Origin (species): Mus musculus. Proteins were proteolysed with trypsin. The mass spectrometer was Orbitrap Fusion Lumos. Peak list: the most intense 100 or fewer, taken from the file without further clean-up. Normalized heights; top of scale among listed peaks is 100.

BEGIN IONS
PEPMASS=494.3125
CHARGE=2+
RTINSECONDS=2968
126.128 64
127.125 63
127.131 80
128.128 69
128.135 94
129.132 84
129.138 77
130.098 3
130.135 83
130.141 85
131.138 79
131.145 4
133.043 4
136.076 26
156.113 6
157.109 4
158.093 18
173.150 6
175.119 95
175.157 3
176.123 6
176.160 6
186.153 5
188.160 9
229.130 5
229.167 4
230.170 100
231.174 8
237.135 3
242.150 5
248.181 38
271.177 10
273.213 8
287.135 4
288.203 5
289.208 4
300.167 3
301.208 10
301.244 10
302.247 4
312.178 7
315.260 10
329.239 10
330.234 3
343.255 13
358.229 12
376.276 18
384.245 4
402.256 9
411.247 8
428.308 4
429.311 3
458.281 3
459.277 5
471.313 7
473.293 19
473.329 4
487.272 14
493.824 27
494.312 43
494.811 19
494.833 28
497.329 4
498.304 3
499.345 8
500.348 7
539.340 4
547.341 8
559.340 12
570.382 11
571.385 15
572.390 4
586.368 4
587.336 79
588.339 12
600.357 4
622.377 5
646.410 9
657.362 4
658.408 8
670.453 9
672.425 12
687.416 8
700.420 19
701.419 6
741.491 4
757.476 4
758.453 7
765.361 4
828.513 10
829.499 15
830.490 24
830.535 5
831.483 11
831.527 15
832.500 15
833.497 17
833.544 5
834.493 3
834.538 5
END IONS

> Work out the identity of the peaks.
{"230.170": "cleaved tag", "175.119": "y1", "128.135": "reporter ion", "130.141": "reporter ion", "129.132": "reporter ion", "130.135": "reporter ion", "127.131": "reporter ion", "587.336": "b4", "131.138": "reporter ion", "129.138": "reporter ion", "128.128": "reporter ion", "126.128": "reporter ion", "127.125": "reporter ion", "494.312": "precursor++", "473.293": "b3", "700.420": "b5", "494.811": "precursor++ M+1", "158.093": "y1-NH3", "559.340": "a4", "588.339": "b4 M+1", "672.425": "a5", "271.177": "y2-NH3", "301.208": "b1", "402.256": "b2", "231.174": "cleaved tag M+1", "687.416": "y6", "273.213": "a1", "176.123": "y1 M+1", "701.419": "b5 M+1", "288.203": "y2", "384.245": "b2-H2O", "287.135": "int(TAN)", "131.145": "reporter ion", "586.368": "y5", "157.109": "y1-H2O", "498.304": "y4-NH3"}

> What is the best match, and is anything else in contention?
1) (tmt)-ATANILR, probability 0.98

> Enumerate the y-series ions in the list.
y1, y2, y5 and y6.

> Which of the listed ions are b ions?
b1, b2, b3, b4 and b5.

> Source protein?
Ras-specific guanine nucleotide-releasing factor 2 (Rasgrf2, P70392), residues 915 to 921.